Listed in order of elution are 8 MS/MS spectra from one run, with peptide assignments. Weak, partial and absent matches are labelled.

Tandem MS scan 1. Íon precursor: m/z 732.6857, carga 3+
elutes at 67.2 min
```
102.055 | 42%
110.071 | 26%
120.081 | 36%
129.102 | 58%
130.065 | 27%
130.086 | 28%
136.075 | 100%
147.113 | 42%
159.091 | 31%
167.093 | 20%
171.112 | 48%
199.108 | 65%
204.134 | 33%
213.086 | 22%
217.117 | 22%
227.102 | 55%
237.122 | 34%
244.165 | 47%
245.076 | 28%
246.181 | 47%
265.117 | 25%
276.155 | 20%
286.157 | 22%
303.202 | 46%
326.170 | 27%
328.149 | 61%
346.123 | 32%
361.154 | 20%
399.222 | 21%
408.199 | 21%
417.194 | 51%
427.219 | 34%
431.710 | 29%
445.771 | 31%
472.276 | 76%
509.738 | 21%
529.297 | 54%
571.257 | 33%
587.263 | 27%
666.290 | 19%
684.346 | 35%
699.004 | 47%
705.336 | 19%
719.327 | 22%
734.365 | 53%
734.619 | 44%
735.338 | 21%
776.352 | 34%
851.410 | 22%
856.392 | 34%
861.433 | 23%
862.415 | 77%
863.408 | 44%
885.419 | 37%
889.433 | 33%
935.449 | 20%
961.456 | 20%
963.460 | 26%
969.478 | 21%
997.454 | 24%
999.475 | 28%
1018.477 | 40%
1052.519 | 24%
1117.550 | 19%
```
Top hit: TPEVTC(+57.02)VVVDVSH(+57.02)EDPEVK (prob. 20%) or TPEVTC(+57.02)VVVDVSHEDPE(+57.02)VK (prob. 5%) or TPEVTC(+57.02)VVVDVSHE(+57.02)DPEVK (prob. 5%) or TPEVTC(+57.02)VVVDVSHED(+57.02)PEVK (prob. 5%)
Neutral mass: 2195.035 Da
Assigned peaks for the leading candidate:
```
102.055 | 42% [imm. E]
110.071 | 26% [imm. H]
120.081 | 36% [unassigned]
129.102 | 58% [y1-H2O]
130.065 | 27% [unassigned]
130.086 | 28% [y1-NH3]
136.075 | 100% [unassigned]
147.113 | 42% [y1]
159.091 | 31% [unassigned]
167.093 | 20% [unassigned]
171.112 | 48% [a2]
199.108 | 65% [b2]
204.134 | 33% [unassigned]
213.086 | 22% [unassigned]
217.117 | 22% [unassigned]
227.102 | 55% [unassigned]
237.122 | 34% [unassigned]
244.165 | 47% [unassigned]
245.076 | 28% [unassigned]
246.181 | 47% [y2]
265.117 | 25% [unassigned]
276.155 | 20% [unassigned]
286.157 | 22% [unassigned]
303.202 | 46% [unassigned]
326.170 | 27% [PEV internal]
328.149 | 61% [b3]
346.123 | 32% [unassigned]
361.154 | 20% [VTC(+57.02) internal]
399.222 | 21% [a4]
408.199 | 21% [unassigned]
417.194 | 51% [unassigned]
427.219 | 34% [b4]
431.710 | 29% [unassigned]
445.771 | 31% [unassigned]
472.276 | 76% [y4]
509.738 | 21% [unassigned]
529.297 | 54% [unassigned]
571.257 | 33% [unassigned]
587.263 | 27% [unassigned]
666.290 | 19% [unassigned]
684.346 | 35% [unassigned]
699.004 | 47% [y18³⁺]
705.336 | 19% [unassigned]
719.327 | 22% [unassigned]
734.365 | 53% [unassigned]
734.619 | 44% [unassigned]
735.338 | 21% [unassigned]
776.352 | 34% [unassigned]
851.410 | 22% [unassigned]
856.392 | 34% [unassigned]
861.433 | 23% [unassigned]
862.415 | 77% [unassigned]
863.408 | 44% [unassigned]
885.419 | 37% [y15²⁺]
889.433 | 33% [unassigned]
935.449 | 20% [unassigned]
961.456 | 20% [unassigned]
963.460 | 26% [unassigned]
969.478 | 21% [unassigned]
997.454 | 24% [y8]
999.475 | 28% [y17²⁺]
1018.477 | 40% [unassigned]
1052.519 | 24% [unassigned]
1117.550 | 19% [unassigned]
```

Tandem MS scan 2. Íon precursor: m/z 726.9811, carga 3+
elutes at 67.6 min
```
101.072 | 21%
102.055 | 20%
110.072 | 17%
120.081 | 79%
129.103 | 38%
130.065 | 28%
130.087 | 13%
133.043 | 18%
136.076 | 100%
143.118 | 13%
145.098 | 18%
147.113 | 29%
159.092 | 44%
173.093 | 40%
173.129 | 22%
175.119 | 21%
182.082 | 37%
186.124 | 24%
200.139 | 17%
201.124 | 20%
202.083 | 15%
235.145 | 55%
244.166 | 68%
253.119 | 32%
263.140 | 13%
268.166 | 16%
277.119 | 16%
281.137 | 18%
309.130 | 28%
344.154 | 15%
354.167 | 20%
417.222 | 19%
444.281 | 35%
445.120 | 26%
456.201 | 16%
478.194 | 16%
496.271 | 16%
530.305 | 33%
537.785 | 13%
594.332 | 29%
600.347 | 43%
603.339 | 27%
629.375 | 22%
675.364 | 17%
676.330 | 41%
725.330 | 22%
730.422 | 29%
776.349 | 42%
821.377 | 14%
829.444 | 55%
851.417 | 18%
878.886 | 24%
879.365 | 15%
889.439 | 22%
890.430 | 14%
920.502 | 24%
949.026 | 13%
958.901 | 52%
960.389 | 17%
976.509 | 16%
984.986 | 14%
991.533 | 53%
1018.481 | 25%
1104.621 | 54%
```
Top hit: VYC(+57.02)DMNTENGGWTVIQNR with a sodium ion in place of a proton (+21.982 Da); the site is not settled (prob. 40%)
Neutral mass: 2177.921 Da
Assigned peaks:
```
101.072 | 21% [imm. Q]
102.055 | 20% [unassigned]
110.072 | 17% [unassigned]
120.081 | 79% [unassigned]
129.103 | 38% [unassigned]
130.065 | 28% [unassigned]
130.087 | 13% [unassigned]
133.043 | 18% [imm. C(cam)]
136.076 | 100% [imm. Y]
143.118 | 13% [unassigned]
145.098 | 18% [unassigned]
147.113 | 29% [unassigned]
159.092 | 44% [imm. W]
173.093 | 40% [unassigned]
173.129 | 22% [unassigned]
175.119 | 21% [y1]
182.082 | 37% [unassigned]
186.124 | 24% [unassigned]
200.139 | 17% [unassigned]
201.124 | 20% [unassigned]
202.083 | 15% [unassigned]
235.145 | 55% [a2]
244.166 | 68% [unassigned]
253.119 | 32% [unassigned]
263.140 | 13% [b2]
268.166 | 16% [unassigned]
277.119 | 16% [unassigned]
281.137 | 18% [unassigned]
309.130 | 28% [unassigned]
344.154 | 15% [unassigned]
354.167 | 20% [unassigned]
417.222 | 19% [y3]
444.281 | 35% [unassigned]
445.120 | 26% [unassigned]
456.201 | 16% [unassigned]
478.194 | 16% [unassigned]
496.271 | 16% [unassigned]
530.305 | 33% [y4]
537.785 | 13% [unassigned]
594.332 | 29% [unassigned]
600.347 | 43% [unassigned]
603.339 | 27% [unassigned]
629.375 | 22% [y5]
675.364 | 17% [unassigned]
676.330 | 41% [unassigned]
725.330 | 22% [unassigned]
730.422 | 29% [y6]
776.349 | 42% [unassigned]
821.377 | 14% [y14²⁺]
829.444 | 55% [unassigned]
851.417 | 18% [unassigned]
878.886 | 24% [y15²⁺]
879.365 | 15% [unassigned]
889.439 | 22% [unassigned]
890.430 | 14% [unassigned]
920.502 | 24% [unassigned]
949.026 | 13% [unassigned]
958.901 | 52% [y16²⁺]
960.389 | 17% [unassigned]
976.509 | 16% [unassigned]
984.986 | 14% [unassigned]
991.533 | 53% [unassigned]
1018.481 | 25% [unassigned]
1104.621 | 54% [unassigned]
```

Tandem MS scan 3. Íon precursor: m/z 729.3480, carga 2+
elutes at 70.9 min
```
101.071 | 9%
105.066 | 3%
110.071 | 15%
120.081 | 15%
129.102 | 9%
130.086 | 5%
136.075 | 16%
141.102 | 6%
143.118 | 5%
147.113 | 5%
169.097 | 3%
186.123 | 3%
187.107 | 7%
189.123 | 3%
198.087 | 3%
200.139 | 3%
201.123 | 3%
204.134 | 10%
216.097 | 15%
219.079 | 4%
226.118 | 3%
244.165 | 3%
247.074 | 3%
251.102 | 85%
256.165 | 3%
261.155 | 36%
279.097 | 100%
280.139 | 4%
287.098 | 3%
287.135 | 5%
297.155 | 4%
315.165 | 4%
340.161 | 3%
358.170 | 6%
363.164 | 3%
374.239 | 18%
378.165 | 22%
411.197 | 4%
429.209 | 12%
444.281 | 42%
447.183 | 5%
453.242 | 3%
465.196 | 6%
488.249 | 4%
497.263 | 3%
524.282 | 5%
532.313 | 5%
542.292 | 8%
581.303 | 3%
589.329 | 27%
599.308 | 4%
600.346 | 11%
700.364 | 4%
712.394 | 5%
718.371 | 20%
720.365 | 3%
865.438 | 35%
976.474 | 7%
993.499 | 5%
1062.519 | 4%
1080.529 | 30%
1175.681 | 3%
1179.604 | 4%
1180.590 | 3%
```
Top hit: no reliable match
Neutral mass: 1456.681 Da

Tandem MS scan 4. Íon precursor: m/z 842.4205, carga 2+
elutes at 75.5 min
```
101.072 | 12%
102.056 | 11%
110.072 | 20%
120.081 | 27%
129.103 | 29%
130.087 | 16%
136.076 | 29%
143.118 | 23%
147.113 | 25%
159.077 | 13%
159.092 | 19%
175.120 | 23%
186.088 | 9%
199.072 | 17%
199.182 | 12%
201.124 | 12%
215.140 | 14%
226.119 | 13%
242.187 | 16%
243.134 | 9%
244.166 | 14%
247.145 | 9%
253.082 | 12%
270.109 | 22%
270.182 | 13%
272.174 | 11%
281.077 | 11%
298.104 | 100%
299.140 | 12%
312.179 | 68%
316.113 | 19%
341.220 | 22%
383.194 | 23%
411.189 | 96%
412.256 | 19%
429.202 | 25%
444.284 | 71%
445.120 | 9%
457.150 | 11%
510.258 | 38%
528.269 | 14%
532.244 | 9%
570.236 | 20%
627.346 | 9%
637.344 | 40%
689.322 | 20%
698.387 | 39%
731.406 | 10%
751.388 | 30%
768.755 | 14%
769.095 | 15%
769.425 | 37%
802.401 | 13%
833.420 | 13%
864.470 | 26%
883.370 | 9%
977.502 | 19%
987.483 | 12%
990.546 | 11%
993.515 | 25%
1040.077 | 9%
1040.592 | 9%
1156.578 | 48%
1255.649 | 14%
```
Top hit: EE(+57.02)LVYELNPLDHR (prob. 45%) or E(+57.02)ELVYELNPLDHR (prob. 25%)
Neutral mass: 1682.826 Da
Assigned peaks for the leading candidate:
```
101.072 | 12% [unassigned]
102.056 | 11% [a1]
110.072 | 20% [imm. H]
120.081 | 27% [unassigned]
129.103 | 29% [unassigned]
130.087 | 16% [unassigned]
136.076 | 29% [imm. Y]
143.118 | 23% [unassigned]
147.113 | 25% [unassigned]
159.077 | 13% [unassigned]
159.092 | 19% [unassigned]
175.120 | 23% [y1]
186.088 | 9% [unassigned]
199.072 | 17% [unassigned]
199.182 | 12% [unassigned]
201.124 | 12% [unassigned]
215.140 | 14% [EL-CO internal]
226.119 | 13% [unassigned]
242.187 | 16% [unassigned]
243.134 | 9% [EL internal]
244.166 | 14% [unassigned]
247.145 | 9% [unassigned]
253.082 | 12% [unassigned]
270.109 | 22% [unassigned]
270.182 | 13% [unassigned]
272.174 | 11% [unassigned]
281.077 | 11% [unassigned]
298.104 | 100% [b2-H2O]
299.140 | 12% [unassigned]
312.179 | 68% [y2]
316.113 | 19% [b2]
341.220 | 22% [unassigned]
383.194 | 23% [unassigned]
411.189 | 96% [b3-H2O]
412.256 | 19% [unassigned]
429.202 | 25% [b3]
444.284 | 71% [unassigned]
445.120 | 9% [unassigned]
457.150 | 11% [unassigned]
510.258 | 38% [b4-H2O]
528.269 | 14% [b4]
532.244 | 9% [unassigned]
570.236 | 20% [unassigned]
627.346 | 9% [unassigned]
637.344 | 40% [y5]
689.322 | 20% [unassigned]
698.387 | 39% [unassigned]
731.406 | 10% [unassigned]
751.388 | 30% [y6]
768.755 | 14% [unassigned]
769.095 | 15% [unassigned]
769.425 | 37% [unassigned]
802.401 | 13% [unassigned]
833.420 | 13% [parent-H2O²⁺]
864.470 | 26% [y7]
883.370 | 9% [unassigned]
977.502 | 19% [unassigned]
987.483 | 12% [unassigned]
990.546 | 11% [unassigned]
993.515 | 25% [y8]
1040.077 | 9% [unassigned]
1040.592 | 9% [unassigned]
1156.578 | 48% [y9]
1255.649 | 14% [y10]
```

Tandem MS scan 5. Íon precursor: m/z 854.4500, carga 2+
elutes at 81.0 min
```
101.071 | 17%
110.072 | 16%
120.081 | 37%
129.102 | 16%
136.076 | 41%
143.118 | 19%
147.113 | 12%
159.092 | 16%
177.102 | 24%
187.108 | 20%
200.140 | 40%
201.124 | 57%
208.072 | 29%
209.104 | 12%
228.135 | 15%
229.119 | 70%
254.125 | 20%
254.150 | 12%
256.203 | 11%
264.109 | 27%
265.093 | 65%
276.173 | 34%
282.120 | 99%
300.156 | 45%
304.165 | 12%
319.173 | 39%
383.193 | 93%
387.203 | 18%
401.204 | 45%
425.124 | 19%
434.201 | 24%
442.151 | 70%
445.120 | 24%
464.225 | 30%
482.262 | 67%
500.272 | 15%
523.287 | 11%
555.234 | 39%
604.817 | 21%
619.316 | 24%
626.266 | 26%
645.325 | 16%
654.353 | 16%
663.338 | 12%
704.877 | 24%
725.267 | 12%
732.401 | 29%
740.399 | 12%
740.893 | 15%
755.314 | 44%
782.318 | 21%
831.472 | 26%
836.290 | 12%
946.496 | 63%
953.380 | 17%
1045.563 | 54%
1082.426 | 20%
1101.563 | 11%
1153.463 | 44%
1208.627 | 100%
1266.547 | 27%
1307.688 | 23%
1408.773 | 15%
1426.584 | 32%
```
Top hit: DLATVYVDVLK(+57.02)DSGR (prob. 70%) or DLATVYVDVLKD(+57.02)SGR (prob. 5%)
Neutral mass: 1706.885 Da
Assigned peaks for the leading candidate:
```
101.071 | 17% [unassigned]
110.072 | 16% [unassigned]
120.081 | 37% [unassigned]
129.102 | 16% [unassigned]
136.076 | 41% [imm. Y]
143.118 | 19% [unassigned]
147.113 | 12% [unassigned]
159.092 | 16% [unassigned]
177.102 | 24% [unassigned]
187.108 | 20% [unassigned]
200.140 | 40% [unassigned]
201.124 | 57% [a2]
208.072 | 29% [unassigned]
209.104 | 12% [unassigned]
228.135 | 15% [unassigned]
229.119 | 70% [b2]
254.125 | 20% [unassigned]
254.150 | 12% [unassigned]
256.203 | 11% [unassigned]
264.109 | 27% [unassigned]
265.093 | 65% [unassigned]
276.173 | 34% [unassigned]
282.120 | 99% [unassigned]
300.156 | 45% [b3]
304.165 | 12% [unassigned]
319.173 | 39% [y3]
383.193 | 93% [b4-H2O]
387.203 | 18% [unassigned]
401.204 | 45% [b4]
425.124 | 19% [unassigned]
434.201 | 24% [y4]
442.151 | 70% [unassigned]
445.120 | 24% [unassigned]
464.225 | 30% [unassigned]
482.262 | 67% [b5-H2O]
500.272 | 15% [b5]
523.287 | 11% [y9²⁺]
555.234 | 39% [unassigned]
604.817 | 21% [y10²⁺]
619.316 | 24% [y5]
626.266 | 26% [unassigned]
645.325 | 16% [b6-H2O]
654.353 | 16% [y11²⁺]
663.338 | 12% [b6]
704.877 | 24% [y12²⁺]
725.267 | 12% [unassigned]
732.401 | 29% [y6]
740.399 | 12% [y13²⁺]
740.893 | 15% [y13²⁺ 13C]
755.314 | 44% [unassigned]
782.318 | 21% [unassigned]
831.472 | 26% [y7]
836.290 | 12% [unassigned]
946.496 | 63% [y8]
953.380 | 17% [unassigned]
1045.563 | 54% [y9]
1082.426 | 20% [unassigned]
1101.563 | 11% [unassigned]
1153.463 | 44% [unassigned]
1208.627 | 100% [y10]
1266.547 | 27% [unassigned]
1307.688 | 23% [y11]
1408.773 | 15% [unassigned]
1426.584 | 32% [unassigned]
```

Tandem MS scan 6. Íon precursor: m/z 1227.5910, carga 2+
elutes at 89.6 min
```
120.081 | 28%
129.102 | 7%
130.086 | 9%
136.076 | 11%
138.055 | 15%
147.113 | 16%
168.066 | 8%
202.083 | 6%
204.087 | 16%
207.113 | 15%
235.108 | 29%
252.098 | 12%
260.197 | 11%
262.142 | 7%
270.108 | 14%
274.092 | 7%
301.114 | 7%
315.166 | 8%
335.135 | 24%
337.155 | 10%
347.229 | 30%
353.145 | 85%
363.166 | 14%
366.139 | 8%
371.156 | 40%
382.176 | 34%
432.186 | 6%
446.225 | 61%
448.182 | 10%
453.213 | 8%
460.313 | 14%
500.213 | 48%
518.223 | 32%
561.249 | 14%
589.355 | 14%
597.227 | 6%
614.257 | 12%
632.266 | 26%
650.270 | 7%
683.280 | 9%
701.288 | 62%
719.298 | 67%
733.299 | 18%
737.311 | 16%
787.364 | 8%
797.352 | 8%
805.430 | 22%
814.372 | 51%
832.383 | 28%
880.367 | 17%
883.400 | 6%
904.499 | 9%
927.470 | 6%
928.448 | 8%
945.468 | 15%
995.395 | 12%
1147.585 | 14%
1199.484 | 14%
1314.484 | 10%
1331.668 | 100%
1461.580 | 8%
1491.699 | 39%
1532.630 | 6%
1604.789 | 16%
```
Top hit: (+57.02)-ETTFNSLLC(+57.02)PSGGEVSEELSLK (prob. 60%) or E(+57.02)TTFNSLLC(+57.02)PSGGEVSEELSLK (prob. 15%)
Neutral mass: 2453.167 Da
Assigned peaks for the leading candidate:
```
120.081 | 28% [imm. F]
129.102 | 7% [y1-H2O]
130.086 | 9% [y1-NH3]
136.076 | 11% [unassigned]
138.055 | 15% [unassigned]
147.113 | 16% [y1]
168.066 | 8% [unassigned]
202.083 | 6% [NS internal]
204.087 | 16% [unassigned]
207.113 | 15% [unassigned]
235.108 | 29% [unassigned]
252.098 | 12% [unassigned]
260.197 | 11% [y2]
262.142 | 7% [unassigned]
270.108 | 14% [b2-H2O]
274.092 | 7% [unassigned]
301.114 | 7% [unassigned]
315.166 | 8% [NSL internal]
335.135 | 24% [unassigned]
337.155 | 10% [unassigned]
347.229 | 30% [y3]
353.145 | 85% [unassigned]
363.166 | 14% [TFN internal]
366.139 | 8% [unassigned]
371.156 | 40% [b3-H2O]
382.176 | 34% [unassigned]
432.186 | 6% [unassigned]
446.225 | 61% [unassigned]
448.182 | 10% [unassigned]
453.213 | 8% [unassigned]
460.313 | 14% [y4]
500.213 | 48% [unassigned]
518.223 | 32% [b4-H2O]
561.249 | 14% [unassigned]
589.355 | 14% [y5]
597.227 | 6% [unassigned]
614.257 | 12% [unassigned]
632.266 | 26% [b5-H2O]
650.270 | 7% [unassigned]
683.280 | 9% [unassigned]
701.288 | 62% [unassigned]
719.298 | 67% [b6-H2O]
733.299 | 18% [unassigned]
737.311 | 16% [b6]
787.364 | 8% [unassigned]
797.352 | 8% [unassigned]
805.430 | 22% [y7]
814.372 | 51% [unassigned]
832.383 | 28% [b7-H2O]
880.367 | 17% [unassigned]
883.400 | 6% [unassigned]
904.499 | 9% [y8]
927.470 | 6% [unassigned]
928.448 | 8% [unassigned]
945.468 | 15% [b8-H2O]
995.395 | 12% [unassigned]
1147.585 | 14% [y11]
1199.484 | 14% [unassigned]
1314.484 | 10% [unassigned]
1331.668 | 100% [y13]
1461.580 | 8% [unassigned]
1491.699 | 39% [y14]
1532.630 | 6% [unassigned]
1604.789 | 16% [y15]
```

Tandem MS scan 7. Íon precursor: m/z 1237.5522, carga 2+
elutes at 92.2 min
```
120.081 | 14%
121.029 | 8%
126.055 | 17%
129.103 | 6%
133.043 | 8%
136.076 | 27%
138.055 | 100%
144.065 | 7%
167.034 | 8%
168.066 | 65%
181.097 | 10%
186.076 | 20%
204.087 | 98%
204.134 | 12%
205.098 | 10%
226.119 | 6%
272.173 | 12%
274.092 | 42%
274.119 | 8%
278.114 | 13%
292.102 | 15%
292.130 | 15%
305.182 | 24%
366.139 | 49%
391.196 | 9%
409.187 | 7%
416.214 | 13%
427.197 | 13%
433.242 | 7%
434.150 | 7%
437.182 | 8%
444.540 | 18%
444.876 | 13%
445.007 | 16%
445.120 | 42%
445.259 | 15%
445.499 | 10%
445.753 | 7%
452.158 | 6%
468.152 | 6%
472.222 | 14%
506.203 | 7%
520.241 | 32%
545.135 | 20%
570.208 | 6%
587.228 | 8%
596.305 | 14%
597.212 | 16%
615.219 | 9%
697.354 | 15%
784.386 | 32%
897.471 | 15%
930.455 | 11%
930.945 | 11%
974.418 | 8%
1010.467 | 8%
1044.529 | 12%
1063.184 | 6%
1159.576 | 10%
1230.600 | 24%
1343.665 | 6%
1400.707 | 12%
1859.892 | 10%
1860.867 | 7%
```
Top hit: unassigned
Neutral mass: 2473.090 Da

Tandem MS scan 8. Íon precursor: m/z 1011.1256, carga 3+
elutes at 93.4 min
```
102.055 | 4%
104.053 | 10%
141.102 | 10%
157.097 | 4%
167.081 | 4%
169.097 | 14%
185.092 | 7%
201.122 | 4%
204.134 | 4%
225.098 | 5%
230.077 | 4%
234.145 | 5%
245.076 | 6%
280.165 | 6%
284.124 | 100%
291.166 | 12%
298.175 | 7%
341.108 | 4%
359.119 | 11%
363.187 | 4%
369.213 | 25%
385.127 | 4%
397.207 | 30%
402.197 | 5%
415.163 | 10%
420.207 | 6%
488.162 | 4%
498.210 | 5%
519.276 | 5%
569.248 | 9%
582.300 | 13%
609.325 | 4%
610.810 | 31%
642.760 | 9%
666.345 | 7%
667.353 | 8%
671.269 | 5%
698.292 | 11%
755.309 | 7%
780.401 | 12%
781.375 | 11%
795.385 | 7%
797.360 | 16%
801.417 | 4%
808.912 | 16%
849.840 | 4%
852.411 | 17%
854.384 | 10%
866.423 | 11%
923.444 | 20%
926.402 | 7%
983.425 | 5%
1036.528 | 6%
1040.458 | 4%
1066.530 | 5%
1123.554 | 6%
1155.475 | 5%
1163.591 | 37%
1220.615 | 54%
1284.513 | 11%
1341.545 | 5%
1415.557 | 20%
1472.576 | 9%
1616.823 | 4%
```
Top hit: SHC(+57.02)IAEVENDEMPADLPSLAADFVESK(+57.02) (prob. 40%) or SHC(+57.02)IAEVENDEMPADLPSLAADFVE(+57.02)SK (prob. 30%)
Neutral mass: 3030.355 Da
Assigned peaks for the leading candidate:
```
102.055 | 4% [imm. E]
104.053 | 10% [imm. M]
141.102 | 10% [PA-CO internal]
157.097 | 4% [PS-CO internal]
167.081 | 4% [PS-H2O internal]
169.097 | 14% [PA internal]
185.092 | 7% [PS internal]
201.122 | 4% [SL internal]
204.134 | 4% [y1]
225.098 | 5% [b2]
230.077 | 4% [ND internal]
234.145 | 5% [unassigned]
245.076 | 6% [DE internal]
280.165 | 6% [LPS-H2O internal]
284.124 | 100% [PAD internal]
291.166 | 12% [y2]
298.175 | 7% [LPS internal]
341.108 | 4% [END-H2O internal]
359.119 | 11% [END internal]
363.187 | 4% [unassigned]
369.213 | 25% [PSLA internal]
385.127 | 4% [b3]
397.207 | 30% [PADL internal]
402.197 | 5% [y3-H2O]
415.163 | 10% [MPAD internal]
420.207 | 6% [y3]
488.162 | 4% [ENDE internal]
498.210 | 5% [b4]
519.276 | 5% [y4]
569.248 | 9% [b5]
582.300 | 13% [unassigned]
609.325 | 4% [unassigned]
610.810 | 31% [y11²⁺]
642.760 | 9% [b11²⁺]
666.345 | 7% [y5]
667.353 | 8% [y12²⁺]
671.269 | 5% [unassigned]
698.292 | 11% [b6]
755.309 | 7% [unassigned]
780.401 | 12% [unassigned]
781.375 | 11% [y6]
795.385 | 7% [unassigned]
797.360 | 16% [b7]
801.417 | 4% [unassigned]
808.912 | 16% [y15²⁺]
849.840 | 4% [b15²⁺]
852.411 | 17% [y7]
854.384 | 10% [unassigned]
866.423 | 11% [unassigned]
923.444 | 20% [y8]
926.402 | 7% [b8]
983.425 | 5% [unassigned]
1036.528 | 6% [y9]
1040.458 | 4% [unassigned]
1066.530 | 5% [unassigned]
1123.554 | 6% [y10]
1155.475 | 5% [b10]
1163.591 | 37% [unassigned]
1220.615 | 54% [y11]
1284.513 | 11% [b11]
1341.545 | 5% [unassigned]
1415.557 | 20% [b12]
1472.576 | 9% [unassigned]
1616.823 | 4% [y15]
```

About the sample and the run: The sample was sourced from Homo sapiens. Global proteomics of tracheal aspirate and plasma from intubated extremely premature infants with lung injury, to find the composition and origin of lung fluid proteins and candidate biomarkers of later respiratory outcome. This deposit contains tracheal aspirate and plasma runs from different infants. The enzyme used for digestion was trypsin. Acquisition: HCD on Q Exactive.